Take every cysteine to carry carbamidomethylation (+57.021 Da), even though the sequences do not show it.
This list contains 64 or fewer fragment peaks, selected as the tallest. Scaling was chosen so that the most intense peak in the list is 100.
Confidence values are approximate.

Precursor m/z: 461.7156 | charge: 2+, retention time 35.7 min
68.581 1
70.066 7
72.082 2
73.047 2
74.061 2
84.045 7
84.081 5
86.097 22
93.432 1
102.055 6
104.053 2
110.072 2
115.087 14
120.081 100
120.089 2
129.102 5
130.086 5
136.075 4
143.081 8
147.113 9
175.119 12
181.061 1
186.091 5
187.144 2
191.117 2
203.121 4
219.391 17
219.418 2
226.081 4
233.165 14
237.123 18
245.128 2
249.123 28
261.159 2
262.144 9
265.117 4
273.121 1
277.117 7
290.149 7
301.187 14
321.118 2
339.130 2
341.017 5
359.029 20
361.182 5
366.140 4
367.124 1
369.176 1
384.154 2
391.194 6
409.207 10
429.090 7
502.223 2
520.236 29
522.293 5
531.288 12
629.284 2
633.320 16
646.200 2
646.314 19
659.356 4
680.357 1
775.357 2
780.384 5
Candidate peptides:
* FEDGLADR [confident, 99%]
Calculated monoisotopic mass: 921.4192 Da
Explained intensity: 44%
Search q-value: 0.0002
Order taken from the database: G4-L5
Ions assigned: y1 (175.12); y2 (290.15); y3 (361.18); y5 (531.29); y6 (646.31); y7 (775.36); b2 (277.12); y2-NH3 (273.12); y6-NH3 (629.28); a2 (249.12); Imm-E-H2O (84.05); Imm-L/I (86.10); Imm-E (102.06); Imm-F (120.08)
Probably co-isolated: AAFIEESR [z=2] - b2 (143.08); y3 (391.19); y4 (520.24); y5 (633.32); y6 (780.38)

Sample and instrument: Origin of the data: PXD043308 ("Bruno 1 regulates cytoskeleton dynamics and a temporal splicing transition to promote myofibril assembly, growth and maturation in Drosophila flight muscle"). Material from Drosophila melanogaster was analysed. The study examines how the CELF family RNA-binding protein Bruno 1 (Bru1) controls myofibril assembly, growth and maturation and a developmental splicing transition in Drosophila indirect flight muscle. Whole-proteome label-free mass spectrometry compared control (w1118) and bru1 mutant (bru1M2) flight muscle at 72 h after puparium formation and in 1-day adults, with 4 biological replicates per genotype, alongside mRNA-Seq. Conditions of this sample: material: flight muscle. The protease here was trypsin. Which instrument and fragmentation? Q Exactive HF and HCD.